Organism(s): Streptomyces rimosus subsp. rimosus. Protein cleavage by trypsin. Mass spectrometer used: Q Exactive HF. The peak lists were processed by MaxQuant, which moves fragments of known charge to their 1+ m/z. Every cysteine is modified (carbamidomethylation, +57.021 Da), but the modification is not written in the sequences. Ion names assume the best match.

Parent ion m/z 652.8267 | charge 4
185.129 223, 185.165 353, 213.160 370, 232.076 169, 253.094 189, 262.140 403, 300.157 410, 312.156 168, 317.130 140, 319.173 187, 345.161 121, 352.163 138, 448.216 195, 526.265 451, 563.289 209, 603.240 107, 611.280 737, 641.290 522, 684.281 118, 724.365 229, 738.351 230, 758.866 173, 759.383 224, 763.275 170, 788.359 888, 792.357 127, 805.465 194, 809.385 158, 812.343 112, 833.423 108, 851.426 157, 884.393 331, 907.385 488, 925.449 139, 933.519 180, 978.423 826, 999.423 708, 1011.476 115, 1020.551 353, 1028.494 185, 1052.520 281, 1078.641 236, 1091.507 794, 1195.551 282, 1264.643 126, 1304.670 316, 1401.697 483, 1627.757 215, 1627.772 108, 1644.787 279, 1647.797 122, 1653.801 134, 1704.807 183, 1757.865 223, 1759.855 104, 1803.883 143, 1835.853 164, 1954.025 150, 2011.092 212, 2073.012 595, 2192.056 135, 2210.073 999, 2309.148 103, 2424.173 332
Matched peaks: y2 (262.140) | y5 (563.289) | y11 (1264.643) | y12 (1401.697) | y13^2 (758.866) | y14 (1644.787) | y15 (1757.865) | y18 (2073.012) | y19 (2210.073) | y20 (2309.148) | y21 (2424.173) | b2 (185.129) | b3 (300.157) | b7 (738.351) | b8 (851.426) | y14-NH3 (1627.757) | y18-NH3^2 (1028.494) | y19-H2O (2192.056) | b8-H2O (833.423) | int. DVH (352.163)
Candidate: AIDVHDSLLQDHARPVYDGMIDK (99%)
PTMs: none; Molecular formula: C113H178N32O37S; Calculated mass: 2607.2751 Da; Precursor mass error: +1.0 ppm; Protein match: Metal-dependent hydrolase (SRIMR7_07565, A0ABY3YX94); Protein positions: 180-202; Species: Streptomyces rimosus